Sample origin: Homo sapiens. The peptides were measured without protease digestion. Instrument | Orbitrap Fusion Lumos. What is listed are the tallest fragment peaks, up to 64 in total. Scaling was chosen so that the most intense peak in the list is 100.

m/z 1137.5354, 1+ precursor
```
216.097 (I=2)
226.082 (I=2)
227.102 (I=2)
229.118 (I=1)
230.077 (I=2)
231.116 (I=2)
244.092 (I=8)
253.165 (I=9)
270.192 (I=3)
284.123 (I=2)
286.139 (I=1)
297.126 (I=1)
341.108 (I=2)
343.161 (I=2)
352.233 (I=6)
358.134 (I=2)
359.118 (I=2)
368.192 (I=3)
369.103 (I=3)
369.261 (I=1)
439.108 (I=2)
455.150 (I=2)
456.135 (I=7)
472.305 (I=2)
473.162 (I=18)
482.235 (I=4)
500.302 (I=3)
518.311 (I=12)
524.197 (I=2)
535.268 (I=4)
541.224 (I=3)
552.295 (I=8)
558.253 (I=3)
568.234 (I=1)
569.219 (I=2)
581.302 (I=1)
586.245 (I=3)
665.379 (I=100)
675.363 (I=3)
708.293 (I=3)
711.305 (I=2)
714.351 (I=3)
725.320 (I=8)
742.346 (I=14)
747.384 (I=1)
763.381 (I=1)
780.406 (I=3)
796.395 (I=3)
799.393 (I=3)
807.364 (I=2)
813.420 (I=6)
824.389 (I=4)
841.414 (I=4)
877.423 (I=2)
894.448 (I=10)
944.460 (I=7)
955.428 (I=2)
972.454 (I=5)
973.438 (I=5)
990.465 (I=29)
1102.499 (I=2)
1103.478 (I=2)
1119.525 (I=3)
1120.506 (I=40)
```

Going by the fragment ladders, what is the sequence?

The 1+ precursor at m/z 1137.5354 corresponds to a neutral mass of 1136.528 Da.

For the y series, read from the C-terminus and start from water plus a proton (19.018):
y2 297.126: +278.108 = a gap (could be D + Y, or F + M, in either order)
y4 552.295: +255.169 = a gap (could be R + V, in either order)
y5 665.379: +113.084 = L/I
y6 780.406: +115.027 = D
y7 894.448: +114.042 = N
Delta (MH+ - last y): 243.09 = a gap (could be D + Q, or E + N, or G + W, in either order)

We read the b series from the N-terminus, starting from a proton (1.007):
b2 244.092: +243.085 = a gap (could be D + Q, or E + N, or G + W, in either order)
b3 358.134: +114.042 = N
b4 473.162: +115.028 = D
b5 586.245: +113.083 = L/I
b6 742.346: +156.101 = R
b7 841.414: +99.068 = V
b8 972.454: +131.040 = M
From the final b ion to the full peptide (MH+, water subtracted): 147.07 = F

What the steps support is (243.085 Da)NDLRVMF; they leave the rest open. L = Leu or Ile.

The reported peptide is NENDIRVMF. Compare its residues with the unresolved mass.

243.085 = NE (calculated 243.086)
Whole peptide: calculated 1136.528 Da, measured 1136.528.

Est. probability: 99%
Peaks accounted for: y5 665.379, parent-NH3 1120.506, b4 473.162, b6 742.346, y7 894.448, b2 244.092, b6-NH3 725.320, y4 552.295, b4-NH3 456.135, a8 944.460, a7 813.420, b8 972.454, y4-NH3 535.268, b7 841.414, b7-NH3 824.389, a6 714.351, b5 586.245, IR internal 270.192, parent-H2O 1119.525, y6 780.406, a5 558.253, IRVM internal 500.302, NDI internal 343.161, y7-NH3 877.423, b8-NH3 955.428, b5-NH3 569.219, b4-H2O 455.150, END-H2O internal 341.108, ND internal 230.077, b3 358.134, VM internal 231.116, a2 216.097, END internal 359.118, y6-NH3 763.381, y2 297.126, DI internal 229.118, b5-H2O 568.234, IRV internal 369.261